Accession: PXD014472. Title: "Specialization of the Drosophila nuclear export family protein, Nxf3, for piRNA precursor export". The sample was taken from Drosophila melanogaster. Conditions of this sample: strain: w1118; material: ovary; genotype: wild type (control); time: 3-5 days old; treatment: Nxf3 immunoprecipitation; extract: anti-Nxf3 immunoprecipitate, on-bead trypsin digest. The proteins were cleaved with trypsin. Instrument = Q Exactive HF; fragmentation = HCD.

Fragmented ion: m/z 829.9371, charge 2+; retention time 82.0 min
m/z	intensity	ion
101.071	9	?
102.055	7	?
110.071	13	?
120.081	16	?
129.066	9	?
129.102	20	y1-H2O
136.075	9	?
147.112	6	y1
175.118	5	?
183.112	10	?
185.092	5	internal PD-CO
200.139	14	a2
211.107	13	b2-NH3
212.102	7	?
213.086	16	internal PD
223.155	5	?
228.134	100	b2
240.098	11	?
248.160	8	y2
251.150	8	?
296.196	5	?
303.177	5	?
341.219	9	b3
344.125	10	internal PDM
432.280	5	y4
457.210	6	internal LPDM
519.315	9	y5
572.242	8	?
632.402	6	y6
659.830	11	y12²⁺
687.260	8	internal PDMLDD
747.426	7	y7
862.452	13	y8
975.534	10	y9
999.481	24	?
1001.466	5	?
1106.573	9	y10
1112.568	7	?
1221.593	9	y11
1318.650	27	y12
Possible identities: {"LNLPDMLDDISALTK": "confident, 99%"}
Modifications: none; Formula: C72H123N17O25S; From protein: Rough deal protein (rod, O96695); Organism: Drosophila melanogaster; Stretches of unproven order: L1-N2, A12-L13